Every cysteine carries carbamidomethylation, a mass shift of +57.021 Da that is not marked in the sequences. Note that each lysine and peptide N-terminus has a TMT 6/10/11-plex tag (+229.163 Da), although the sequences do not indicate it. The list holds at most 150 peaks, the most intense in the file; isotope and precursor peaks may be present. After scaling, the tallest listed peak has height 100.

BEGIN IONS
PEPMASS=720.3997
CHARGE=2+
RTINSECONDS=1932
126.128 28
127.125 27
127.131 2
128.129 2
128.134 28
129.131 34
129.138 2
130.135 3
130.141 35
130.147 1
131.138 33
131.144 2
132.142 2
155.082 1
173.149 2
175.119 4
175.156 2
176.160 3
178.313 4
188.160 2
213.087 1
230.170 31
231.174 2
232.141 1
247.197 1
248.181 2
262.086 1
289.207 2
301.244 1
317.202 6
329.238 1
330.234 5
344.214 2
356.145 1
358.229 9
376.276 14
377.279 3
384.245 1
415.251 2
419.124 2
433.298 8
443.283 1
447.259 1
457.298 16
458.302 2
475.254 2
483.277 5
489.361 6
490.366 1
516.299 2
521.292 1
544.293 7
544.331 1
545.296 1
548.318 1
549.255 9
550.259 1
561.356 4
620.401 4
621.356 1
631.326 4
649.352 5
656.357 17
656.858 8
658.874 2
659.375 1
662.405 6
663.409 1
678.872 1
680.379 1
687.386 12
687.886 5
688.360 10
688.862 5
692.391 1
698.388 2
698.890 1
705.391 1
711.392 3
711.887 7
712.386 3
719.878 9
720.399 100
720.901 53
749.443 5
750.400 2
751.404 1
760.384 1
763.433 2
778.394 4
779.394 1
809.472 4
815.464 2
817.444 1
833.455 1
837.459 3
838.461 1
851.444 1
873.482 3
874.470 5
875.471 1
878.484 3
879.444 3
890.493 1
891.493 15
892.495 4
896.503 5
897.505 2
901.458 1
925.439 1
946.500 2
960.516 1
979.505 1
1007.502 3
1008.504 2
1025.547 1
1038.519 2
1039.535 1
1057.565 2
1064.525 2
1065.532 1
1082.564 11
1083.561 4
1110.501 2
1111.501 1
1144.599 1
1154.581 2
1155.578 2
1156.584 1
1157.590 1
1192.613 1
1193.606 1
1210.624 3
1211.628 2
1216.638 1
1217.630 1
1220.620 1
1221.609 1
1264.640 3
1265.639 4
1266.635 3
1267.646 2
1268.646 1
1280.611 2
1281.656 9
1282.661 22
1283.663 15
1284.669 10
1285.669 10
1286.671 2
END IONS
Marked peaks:
- y1 +K, 376.276
- y2 +G, 433.298
- y3 +Q, 561.356
- y4 +T, 662.405
- y5 +F, 809.472
- y6 +S, 896.503
- y7 +E, 1025.547
- y8 +G, 1082.564
- b1 +Q, 358.229
- b2 +G, 415.251
- b3 +E, 544.293
- b4 +S, 631.326
- b5 +F, 778.394
- b6 +T, 879.444
- b7 +Q, 1007.502
- b8 +G, 1064.525
- y3-NH3, 544.331
- b5-H2O, 760.384
- a1, 330.234
- a3, 516.299
- a5, 750.400
- a6, 851.444
- a7, 979.505
- prec-H2O++, 711.392
- prec-NH3++, 711.887
- prec++, 720.399
- intact tag, 230.170
- reporter ion, 126.128
- reporter ion, 127.125
- reporter ion, 127.131
- reporter ion, 128.129
- reporter ion, 128.134
- reporter ion, 129.131
- reporter ion, 129.138
- reporter ion, 130.135
- reporter ion, 130.141
- reporter ion, 130.147
- reporter ion, 131.138
- reporter ion, 131.144
- reporter ion M+1, 132.142
- intact tag M+1, 231.174
- y1 M+1, 377.279
- b3 M+1, 545.296
- y4 M+1, 663.409
- prec-NH3++ M+1, 712.386
- prec++ M+1, 720.901
- a5 M+1, 751.404
- b5 M+1, 779.394
- y6 M+1, 897.505
- b7 M+1, 1008.504
- b8 M+1, 1065.532
- y8 M+1, 1083.561
Call: QGESFTQGK (confident, 99%)
Mods: only the fixed ones
Elemental formula: C57[13C]8H104N14[15N]2O20
Precursor error: +1.8 ppm
Cleavages seen: 8 of 8
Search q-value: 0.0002
Order not fixed by the main ion series: none

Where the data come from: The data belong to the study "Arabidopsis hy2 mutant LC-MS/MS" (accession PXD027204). The sample was obtained from Arabidopsis thaliana. Experimental condition: strain: Col-4; material: seedlings; genotype: wild type; medium: half-strength Murashige and Skoog, 1% sucrose, agar; fraction: 5. Proteolytic enzyme: trypsin. These are HCD spectra acquired on Orbitrap Fusion Lumos.